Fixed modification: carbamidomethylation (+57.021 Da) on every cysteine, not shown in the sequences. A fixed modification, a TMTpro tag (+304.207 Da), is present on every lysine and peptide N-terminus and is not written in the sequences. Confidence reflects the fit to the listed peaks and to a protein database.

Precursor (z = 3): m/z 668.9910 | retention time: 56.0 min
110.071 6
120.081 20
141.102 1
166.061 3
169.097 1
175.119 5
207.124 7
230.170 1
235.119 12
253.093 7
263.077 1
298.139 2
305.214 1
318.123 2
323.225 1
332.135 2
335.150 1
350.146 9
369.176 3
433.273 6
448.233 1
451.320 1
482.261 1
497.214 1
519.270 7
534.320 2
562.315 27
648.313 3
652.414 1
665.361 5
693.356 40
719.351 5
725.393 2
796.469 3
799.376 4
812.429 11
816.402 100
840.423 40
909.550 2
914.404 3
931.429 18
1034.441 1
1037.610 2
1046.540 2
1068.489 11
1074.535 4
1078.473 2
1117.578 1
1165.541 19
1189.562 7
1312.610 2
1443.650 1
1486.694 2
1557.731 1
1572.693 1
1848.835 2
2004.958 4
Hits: {"QEMFPHDPAEALCR": "99%"}
Precursor error: -0.3 ppm | Cleavages seen: 13 of 13 | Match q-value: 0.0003 | Protein: Protein phosphatase 1E (Ppm1e, Q80Z30) | Residues: 292-305 | Neutral mass: 2003.951 Da
Explained peaks:
y7 816.40
b3 693.36
b4 840.42
b2 562.32
immonium F 120.08
y10 1165.54
y8 931.43
int. PH 235.12
a4 812.43
y9 1068.49
int. PHD 350.15
b7 1189.56
y4 519.27
int. PH-28 207.12
int. HD 253.09
immonium H 110.07
b1 433.27
a3 665.36
y6 719.35
y1 175.12
y7-17 799.38
b6 1074.54
parent 2004.96
int. PAEA 369.18
y5 648.31
y8-17 914.40
y2-17 318.12
a6 1046.54
y11 1312.61
a2 534.32
b10 1486.69
int. PAE 298.14
int. PAEAL 482.26
cleaved tag 305.21
b11 1557.73
y2 335.15
int. PA 169.10
y3 448.23
y12 1443.65
y13 1572.69
int. PA-28 141.10
int. FPHD 497.21

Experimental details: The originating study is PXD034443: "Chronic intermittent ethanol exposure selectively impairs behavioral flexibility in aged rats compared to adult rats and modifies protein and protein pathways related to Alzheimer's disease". This one is from Rattus norvegicus. Sample conditions: material: hippocampus; time: young adult (8 weeks old at start); tmt mix: ethanol gavage and water gavage rats; fraction: 18. The proteins were cleaved with trypsin. Instrument: Q Exactive HF.